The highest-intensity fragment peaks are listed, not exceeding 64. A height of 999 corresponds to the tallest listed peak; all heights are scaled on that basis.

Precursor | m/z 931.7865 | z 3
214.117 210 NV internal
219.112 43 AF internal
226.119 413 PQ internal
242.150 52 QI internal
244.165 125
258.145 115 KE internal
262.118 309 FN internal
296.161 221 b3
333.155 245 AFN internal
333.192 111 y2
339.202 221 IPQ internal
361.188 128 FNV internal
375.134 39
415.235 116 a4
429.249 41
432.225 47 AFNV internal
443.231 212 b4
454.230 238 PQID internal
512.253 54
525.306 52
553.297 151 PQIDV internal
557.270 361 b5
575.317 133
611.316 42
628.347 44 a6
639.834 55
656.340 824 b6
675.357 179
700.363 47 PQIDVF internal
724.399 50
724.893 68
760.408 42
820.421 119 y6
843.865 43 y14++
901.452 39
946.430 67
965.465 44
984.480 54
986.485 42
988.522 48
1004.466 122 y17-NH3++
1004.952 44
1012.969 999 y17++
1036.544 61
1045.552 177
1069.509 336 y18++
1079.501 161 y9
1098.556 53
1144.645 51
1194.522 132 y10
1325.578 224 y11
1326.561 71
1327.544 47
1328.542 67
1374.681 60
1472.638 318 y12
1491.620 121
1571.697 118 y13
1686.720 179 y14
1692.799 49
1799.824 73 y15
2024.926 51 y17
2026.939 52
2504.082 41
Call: (-17.03)-QIAFNVIPQIDVFMDSGDTKEEWK (prob. 0.99)
Modifications: cyclisation to pyroglutamate on the N-terminus
Calculated monoisotopic mass: 2792.3367 Da
Error: +0.3 ppm
Explained intensity: 77%
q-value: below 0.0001
From protein: Aspartate-semialdehyde dehydrogenase (asd, A1B5R5)
Protein positions: 192-215
Precursor neutral mass: 2792.338 Da

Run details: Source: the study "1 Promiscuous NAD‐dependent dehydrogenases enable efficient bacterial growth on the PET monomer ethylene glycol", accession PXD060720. Source organism: Paracoccus denitrificans SD1. Recorded for this sample: material: cells. The proteins had been digested by trypsin. Fragment spectra were generated by HCD and measured on Orbitrap Exploris 480.